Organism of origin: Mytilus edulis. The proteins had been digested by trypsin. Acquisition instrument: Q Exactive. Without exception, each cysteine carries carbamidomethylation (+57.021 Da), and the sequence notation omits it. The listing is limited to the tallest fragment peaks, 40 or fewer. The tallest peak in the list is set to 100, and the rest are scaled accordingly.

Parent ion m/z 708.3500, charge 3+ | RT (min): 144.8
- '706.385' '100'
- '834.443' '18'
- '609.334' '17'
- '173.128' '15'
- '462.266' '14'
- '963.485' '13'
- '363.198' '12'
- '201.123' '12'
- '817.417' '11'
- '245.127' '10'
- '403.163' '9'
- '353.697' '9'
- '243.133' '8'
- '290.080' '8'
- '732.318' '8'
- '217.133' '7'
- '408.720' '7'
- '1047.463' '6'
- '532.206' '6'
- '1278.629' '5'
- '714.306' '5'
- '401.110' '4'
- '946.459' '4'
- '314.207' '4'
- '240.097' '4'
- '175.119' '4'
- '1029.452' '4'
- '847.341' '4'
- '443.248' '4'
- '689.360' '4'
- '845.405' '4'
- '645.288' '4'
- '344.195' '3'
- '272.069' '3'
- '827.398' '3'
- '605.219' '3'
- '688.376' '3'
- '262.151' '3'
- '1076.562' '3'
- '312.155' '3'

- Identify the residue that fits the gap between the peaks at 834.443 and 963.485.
  The match is glutamate (E): gap 129.042, residue mass 129.043.

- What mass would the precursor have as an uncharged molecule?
  Taking the proton mass 1.00728 off the m/z and then multiplying by 3 gives 2122.028 Da.

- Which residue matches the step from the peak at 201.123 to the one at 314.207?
  A difference of 113.084 is observed; it matches leucine or isoleucine (L/I), residue mass 113.084.

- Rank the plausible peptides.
  SILECELSDLEQPFVTSR [almost certain, 99%]

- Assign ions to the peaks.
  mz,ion
173.128,a2
175.119,y1
201.123,b2
243.133,int(LE)
245.127,y2-NH3
262.151,y2
272.069,int(EC-H2O)
290.080,int(EC)
314.207,b3
344.195,int(PFV)
353.697,y6++
363.198,y3
403.163,int(LEC)
408.720,y7-H2O++
443.248,b4
462.266,y4
532.206,int(LECE)
609.334,y5
688.376,y6-H2O
689.360,y6-NH3
706.385,y6
714.306,b6-H2O
732.318,b6
817.417,y7-NH3
827.398,b7-H2O
834.443,y7
845.405,b7
946.459,y8-NH3
963.485,y8
1029.452,b9-H2O
1047.463,b9
1076.562,y9
1278.629,y11

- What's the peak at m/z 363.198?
  What appears at m/z 363.198 is y3, namely the last 3 residues (TSR), charge 1+.

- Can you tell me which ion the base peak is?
  The peak at m/z 706.385 belongs to y6, i.e. the last 6 residues (PFVTSR), charge 1+.

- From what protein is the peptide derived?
  Uncharacterized protein (MEDL_39, A0A8S3PP26), residues 542 to 559.